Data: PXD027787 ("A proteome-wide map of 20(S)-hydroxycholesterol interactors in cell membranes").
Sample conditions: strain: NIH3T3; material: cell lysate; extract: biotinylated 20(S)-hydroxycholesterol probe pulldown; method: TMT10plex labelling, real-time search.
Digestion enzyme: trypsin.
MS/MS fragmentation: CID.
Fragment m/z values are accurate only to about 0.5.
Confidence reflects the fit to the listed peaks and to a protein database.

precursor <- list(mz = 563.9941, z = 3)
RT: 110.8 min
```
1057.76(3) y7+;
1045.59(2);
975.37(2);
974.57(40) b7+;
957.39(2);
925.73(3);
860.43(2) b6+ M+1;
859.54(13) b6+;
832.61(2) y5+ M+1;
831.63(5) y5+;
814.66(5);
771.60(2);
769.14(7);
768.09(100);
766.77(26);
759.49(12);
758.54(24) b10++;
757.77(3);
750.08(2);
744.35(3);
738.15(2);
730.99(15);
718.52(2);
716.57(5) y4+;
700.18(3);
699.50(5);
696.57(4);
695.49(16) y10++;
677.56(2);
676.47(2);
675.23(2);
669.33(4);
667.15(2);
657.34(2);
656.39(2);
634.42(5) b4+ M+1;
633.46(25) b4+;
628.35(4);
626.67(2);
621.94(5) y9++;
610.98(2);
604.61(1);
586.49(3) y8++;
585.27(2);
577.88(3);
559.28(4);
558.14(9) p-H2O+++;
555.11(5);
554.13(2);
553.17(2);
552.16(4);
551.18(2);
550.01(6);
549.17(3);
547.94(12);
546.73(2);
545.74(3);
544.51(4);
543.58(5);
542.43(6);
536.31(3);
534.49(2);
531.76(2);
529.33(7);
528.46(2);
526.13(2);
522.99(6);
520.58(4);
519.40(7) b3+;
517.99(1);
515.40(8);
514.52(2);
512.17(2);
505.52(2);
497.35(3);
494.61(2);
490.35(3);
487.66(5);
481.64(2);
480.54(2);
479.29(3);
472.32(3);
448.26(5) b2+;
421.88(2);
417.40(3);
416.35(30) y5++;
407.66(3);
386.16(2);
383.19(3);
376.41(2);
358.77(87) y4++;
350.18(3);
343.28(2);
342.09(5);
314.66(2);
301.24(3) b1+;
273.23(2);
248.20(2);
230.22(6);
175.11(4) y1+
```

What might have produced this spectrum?
[+229.1629]-AFANPEDALK[+229.1629]R
Posterior probability: 0.99
Next best: none close

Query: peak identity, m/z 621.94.
The peak at m/z 621.94 is assigned to y9++, which represents the last 9 residues (ANPEDALKR), charge 2+.

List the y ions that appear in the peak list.
y1, y4, y5, y7, y8, y9 and y10.

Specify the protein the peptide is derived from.
Prostaglandin E synthase (Ptges, Q9JM51), residues 44 to 54.

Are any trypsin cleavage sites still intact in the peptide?
1 skipped, after K10.